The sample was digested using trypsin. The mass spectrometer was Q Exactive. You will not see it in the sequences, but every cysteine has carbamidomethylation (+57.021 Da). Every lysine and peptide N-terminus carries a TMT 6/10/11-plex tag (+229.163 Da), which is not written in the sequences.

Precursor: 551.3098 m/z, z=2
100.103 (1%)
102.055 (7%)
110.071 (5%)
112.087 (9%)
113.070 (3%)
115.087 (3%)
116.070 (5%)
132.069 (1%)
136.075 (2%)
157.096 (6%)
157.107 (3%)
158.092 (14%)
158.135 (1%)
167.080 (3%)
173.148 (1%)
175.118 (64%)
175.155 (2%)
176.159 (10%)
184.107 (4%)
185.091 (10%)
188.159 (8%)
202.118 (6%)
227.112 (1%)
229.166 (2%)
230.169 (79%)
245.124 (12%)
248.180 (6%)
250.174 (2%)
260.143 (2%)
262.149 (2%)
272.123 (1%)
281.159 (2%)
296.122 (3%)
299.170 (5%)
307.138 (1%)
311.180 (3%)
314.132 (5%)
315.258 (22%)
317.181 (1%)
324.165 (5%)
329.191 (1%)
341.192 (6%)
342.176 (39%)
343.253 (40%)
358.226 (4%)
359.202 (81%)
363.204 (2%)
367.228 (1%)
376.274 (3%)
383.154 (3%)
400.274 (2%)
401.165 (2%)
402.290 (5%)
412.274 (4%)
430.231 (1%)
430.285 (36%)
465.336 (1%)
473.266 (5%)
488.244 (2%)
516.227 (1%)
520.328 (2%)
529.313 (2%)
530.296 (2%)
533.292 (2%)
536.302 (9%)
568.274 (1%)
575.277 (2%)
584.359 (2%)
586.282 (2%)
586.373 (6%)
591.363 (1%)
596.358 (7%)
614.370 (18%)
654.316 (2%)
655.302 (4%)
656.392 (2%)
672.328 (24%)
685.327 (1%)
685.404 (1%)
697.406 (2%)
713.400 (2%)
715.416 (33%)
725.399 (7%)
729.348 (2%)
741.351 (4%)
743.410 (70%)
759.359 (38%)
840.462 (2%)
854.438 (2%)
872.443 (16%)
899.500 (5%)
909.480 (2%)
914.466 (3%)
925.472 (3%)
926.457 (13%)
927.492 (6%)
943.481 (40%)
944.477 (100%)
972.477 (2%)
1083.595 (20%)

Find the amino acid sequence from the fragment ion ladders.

The precursor ion (m/z 551.3098, charge 2+) has a neutral mass of 1100.605 Da.

y ions in order from the C-terminus, measured from water plus a proton (19.018):
y1 175.118: +156.100 = R
y2 262.149: +87.031 = S
y3 359.202: +97.053 = P
y4 488.244: +129.042 = E
y5 575.277: +87.033 = S
y6 672.328: +97.051 = P
y7 759.359: +87.031 = S
The last y ion falls 342.25 short of MH+, which corresponds to L/I with the terminal +229.16

The b-ion series, read from the N-terminus, with a start of 1.007 (one proton):
b1 343.253: +342.246 = L/I with the terminal +229.16
b2 430.285: +87.032 = S
b4 614.370: +184.085 = tentatively P + S, order unknown
b5 743.410: +129.040 = E
b6 840.462: +97.052 = P
b7 927.492: +87.030 = S
Interval from the last b ion to the full peptide (MH+ less H2O): 156.11 = R

Calculated mass 1100.603 Da; matched peptide LSPSEPSR. Caveat: nothing in these steps tells L from I.

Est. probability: 0.99
Peak labels: 102.055: Imm-E, 112.087: Imm-R-NH3, 157.096: int. SP-CO, 157.107: y1-H2O, 158.092: y1-NH3, 167.080: int. SP-H2O, 175.118: y1, 185.091: int. SP, 230.169: cleaved tag, 245.124: y2-NH3, 262.149: y2, 272.123: int. SPS, 296.122: int. PSE-H2O, 314.132: int. PSE, 315.258: a1, 341.192: y3-H2O, 342.176: y3-NH3, 343.253: b1, 359.202: y3, 401.165: int. SPSE, 402.290: a2, 412.274: b2-H2O, 430.285: b2, 488.244: y4, 575.277: y5, 586.373: a4, 596.358: b4-H2O, 614.370: b4, 654.316: y6-H2O, 655.302: y6-NH3, 672.328: y6, 715.416: a5, 725.399: b5-H2O, 741.351: y7-H2O, 743.410: b5, 759.359: y7, 840.462: b6, 899.500: a7, 909.480: b7-H2O, 927.492: b7